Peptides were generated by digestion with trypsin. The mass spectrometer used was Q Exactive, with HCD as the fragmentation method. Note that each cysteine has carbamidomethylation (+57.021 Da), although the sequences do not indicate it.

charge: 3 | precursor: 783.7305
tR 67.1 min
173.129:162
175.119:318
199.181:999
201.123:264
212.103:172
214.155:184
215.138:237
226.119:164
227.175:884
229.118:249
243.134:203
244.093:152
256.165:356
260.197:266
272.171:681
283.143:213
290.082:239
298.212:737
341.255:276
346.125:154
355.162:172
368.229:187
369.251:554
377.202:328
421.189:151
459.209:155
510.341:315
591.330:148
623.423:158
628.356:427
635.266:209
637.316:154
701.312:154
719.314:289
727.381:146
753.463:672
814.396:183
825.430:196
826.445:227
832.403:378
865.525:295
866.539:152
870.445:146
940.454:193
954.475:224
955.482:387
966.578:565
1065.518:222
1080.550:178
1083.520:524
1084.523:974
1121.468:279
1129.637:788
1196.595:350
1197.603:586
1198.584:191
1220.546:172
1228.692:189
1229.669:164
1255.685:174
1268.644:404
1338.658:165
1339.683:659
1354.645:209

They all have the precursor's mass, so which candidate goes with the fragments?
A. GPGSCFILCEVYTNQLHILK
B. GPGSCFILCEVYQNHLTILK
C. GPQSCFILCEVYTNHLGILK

GPGSCFILCEVYTNQLHILK, choice A.

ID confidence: very high
Peak identities: 212.10 -> b3, 260.20 -> y2, 421.19 -> int. CFI, 510.34 -> y4, 623.42 -> y5, 701.31 -> b7-H2O, 719.31 -> b7, 814.40 -> b8-H2O, 832.40 -> b8, 865.53 -> y7, 966.58 -> y8, 1121.47 -> b10, 1129.64 -> y9, 1220.55 -> b11
Probable co-eluting peptide: LLAAIEESFTITEK/2 at m/z 782.93, with 227.18 -> b2, 298.21 -> b3, 369.25 -> b4, 377.20 -> y3, 825.43 -> y7, 954.48 -> y8, 1083.52 -> y9